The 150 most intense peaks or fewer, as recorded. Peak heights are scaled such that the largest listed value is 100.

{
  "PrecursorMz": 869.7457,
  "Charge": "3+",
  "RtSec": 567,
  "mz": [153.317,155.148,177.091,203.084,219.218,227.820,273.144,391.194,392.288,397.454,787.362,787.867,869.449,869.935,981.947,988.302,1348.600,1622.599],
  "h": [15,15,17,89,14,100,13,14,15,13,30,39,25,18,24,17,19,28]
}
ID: VYAGGEHPHASQNPQPYELSQVAQ
How sure: 60%
Other possibilities: n/a
Measured neutral mass: 2606.215 Da
Peak labels: 391.194 (b4) | 787.362 (b15²⁺) | 787.867 (b15²⁺ isotope) | 981.947 (b18²⁺) | 1348.600 (b13)

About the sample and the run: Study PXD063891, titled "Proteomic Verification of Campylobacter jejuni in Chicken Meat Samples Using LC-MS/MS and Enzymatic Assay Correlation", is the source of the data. Bacterial colonies isolated from retail chicken meat, screened with a chromogenic hippuricase assay for Campylobacter jejuni, were analysed by shotgun proteomics to verify species identity. Isolates with both positive and negative enzymatic results were included. Experimental condition: material: bacterial colonies isolated from retail chicken meat; medium: selective agar, microaerobic, 37 °C; extract: whole-cell lysate, in-gel trypsin digest. Proteins were subjected to digestion with trypsin. Spectra were acquired on Orbitrap Exploris 240.